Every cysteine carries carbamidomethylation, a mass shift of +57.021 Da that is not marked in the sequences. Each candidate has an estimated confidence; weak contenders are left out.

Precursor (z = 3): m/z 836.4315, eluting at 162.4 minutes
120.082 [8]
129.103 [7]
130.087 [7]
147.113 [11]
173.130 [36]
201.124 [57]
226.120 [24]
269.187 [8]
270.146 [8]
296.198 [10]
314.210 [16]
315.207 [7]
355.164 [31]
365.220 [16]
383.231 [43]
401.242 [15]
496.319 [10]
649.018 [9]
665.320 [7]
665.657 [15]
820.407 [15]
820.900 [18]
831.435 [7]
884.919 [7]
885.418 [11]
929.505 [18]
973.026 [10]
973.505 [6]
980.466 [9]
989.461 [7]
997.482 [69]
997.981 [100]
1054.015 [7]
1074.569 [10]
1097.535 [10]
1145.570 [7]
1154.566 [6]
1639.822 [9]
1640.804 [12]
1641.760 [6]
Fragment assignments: 147.113 is y1 +K, 929.505 is y8, 1145.570 is y10 +SE, 1639.822 is y14, 820.407 is y14++, 884.919 is y15++ +E, 997.482 is y17++ +PQ, 1054.015 is y18++ +L, 1097.535 is y19++ +S, 201.124 is b2 +SL, 314.210 is b3 +L, 401.242 is b4 +S, 129.103 is y1-H2O, 130.087 is y1-NH3, 296.198 is b3-H2O, 383.231 is b4-H2O, 496.319 is b5-H2O, 173.130 is a2, 226.120 is internal-PQ, 355.164 is internal-PQE, 120.082 is immonium F, 885.418 is y15++ iso1, 997.981 is y17++ iso1
Peptide: SLLSLPQEPYSFSEPAQQAMRK
Match confidence: 90%
Mods: none
Molecular formula: C111H175N29O35S
Calculated mass: 2506.2526 Da
Precursor error: +8.0 ppm
Bonds covered: 9 of 21
Precursor neutral mass: 2506.273 Da
Order taken from the database: S1-L2, P6-Q7, P9-F12, S13-E14, P15-R21

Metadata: The sample comes from Homo sapiens. Experimental condition: method: Q Exactive, LC-MS/MS. Acquired with HCD fragmentation.